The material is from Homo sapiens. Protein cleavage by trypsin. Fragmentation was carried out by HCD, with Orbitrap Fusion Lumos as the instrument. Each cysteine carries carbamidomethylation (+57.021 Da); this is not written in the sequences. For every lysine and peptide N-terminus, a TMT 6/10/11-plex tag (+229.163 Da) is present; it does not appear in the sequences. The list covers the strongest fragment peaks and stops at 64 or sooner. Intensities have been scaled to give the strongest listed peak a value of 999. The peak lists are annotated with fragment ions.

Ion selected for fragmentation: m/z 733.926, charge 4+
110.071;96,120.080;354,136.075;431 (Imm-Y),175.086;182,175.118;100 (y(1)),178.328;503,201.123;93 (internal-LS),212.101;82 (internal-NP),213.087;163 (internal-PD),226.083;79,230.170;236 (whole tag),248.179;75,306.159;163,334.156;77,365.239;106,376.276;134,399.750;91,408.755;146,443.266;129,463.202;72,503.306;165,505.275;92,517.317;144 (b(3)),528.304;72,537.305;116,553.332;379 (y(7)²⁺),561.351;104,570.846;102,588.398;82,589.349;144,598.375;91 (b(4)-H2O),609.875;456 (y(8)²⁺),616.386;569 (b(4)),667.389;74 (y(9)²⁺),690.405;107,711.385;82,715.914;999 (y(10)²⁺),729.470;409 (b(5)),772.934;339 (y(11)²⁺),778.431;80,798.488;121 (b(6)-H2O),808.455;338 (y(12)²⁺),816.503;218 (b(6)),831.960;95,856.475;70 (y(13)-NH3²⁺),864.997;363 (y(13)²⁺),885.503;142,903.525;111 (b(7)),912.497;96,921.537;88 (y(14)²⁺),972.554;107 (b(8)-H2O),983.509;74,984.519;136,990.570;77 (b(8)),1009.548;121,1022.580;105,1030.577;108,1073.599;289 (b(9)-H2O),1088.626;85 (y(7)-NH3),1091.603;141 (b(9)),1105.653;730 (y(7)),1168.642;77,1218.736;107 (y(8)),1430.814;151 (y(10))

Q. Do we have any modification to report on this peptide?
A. No.

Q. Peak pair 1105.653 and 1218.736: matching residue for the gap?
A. The distance between the peaks is 113.083, which fits the residue mass of leucine or isoleucine (L/I), 113.084.

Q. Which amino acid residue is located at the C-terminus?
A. R, that is, arginine.

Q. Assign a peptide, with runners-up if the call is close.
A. SLSVLSSSTIIANPDIPEAYKLR (99%)

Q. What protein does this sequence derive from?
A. Replication protein A 70 kDa DNA-binding subunit (RPA1, P27694), residues 390 to 412.

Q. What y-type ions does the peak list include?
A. y1, y7, y8, y9, y10, y11, y12, y13 and y14.

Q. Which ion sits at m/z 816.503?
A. The peak at m/z 816.503 is b(6): the first 6 residues (SLSVLS), charge 1+.